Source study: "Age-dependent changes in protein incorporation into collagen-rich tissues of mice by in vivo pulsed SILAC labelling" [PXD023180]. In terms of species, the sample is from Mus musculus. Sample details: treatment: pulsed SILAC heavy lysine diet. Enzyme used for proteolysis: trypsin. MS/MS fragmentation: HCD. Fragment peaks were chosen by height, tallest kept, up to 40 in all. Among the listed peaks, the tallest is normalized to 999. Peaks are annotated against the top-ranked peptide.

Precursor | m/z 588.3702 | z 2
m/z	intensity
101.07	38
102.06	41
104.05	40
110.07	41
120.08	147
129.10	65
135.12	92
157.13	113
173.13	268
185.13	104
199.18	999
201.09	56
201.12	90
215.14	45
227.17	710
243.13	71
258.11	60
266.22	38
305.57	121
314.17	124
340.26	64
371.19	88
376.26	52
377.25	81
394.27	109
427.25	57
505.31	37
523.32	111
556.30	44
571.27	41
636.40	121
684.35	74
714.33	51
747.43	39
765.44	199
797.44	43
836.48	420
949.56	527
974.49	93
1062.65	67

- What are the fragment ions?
  199.18 -> a2 | 227.17 -> b2 | 949.56 -> y8 | 836.48 -> y7 | 765.44 -> y6 | 314.17 -> internal LAE | 636.40 -> y5 | 157.13 -> internal LA-CO | 523.32 -> y4 | 394.27 -> y3 | 185.13 -> internal LA | 135.12 -> y1-H2O | 371.19 -> internal LEQ | 377.25 -> y3-NH3 | 243.13 -> internal EL | 1062.65 -> y9 | 340.26 -> b3 | 258.11 -> internal EQ | 427.25 -> internal LLAE | 201.09 -> internal AE | 376.26 -> y3-H2O | 215.14 -> internal EL-CO | 102.06 -> imm. E | 747.43 -> y6-H2O | 266.22 -> y2 | 101.07 -> imm. Q | 505.31 -> y4-H2O

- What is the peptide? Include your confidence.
  ILLAELEQLK[Label:13C(6)] (almost certain, 99%)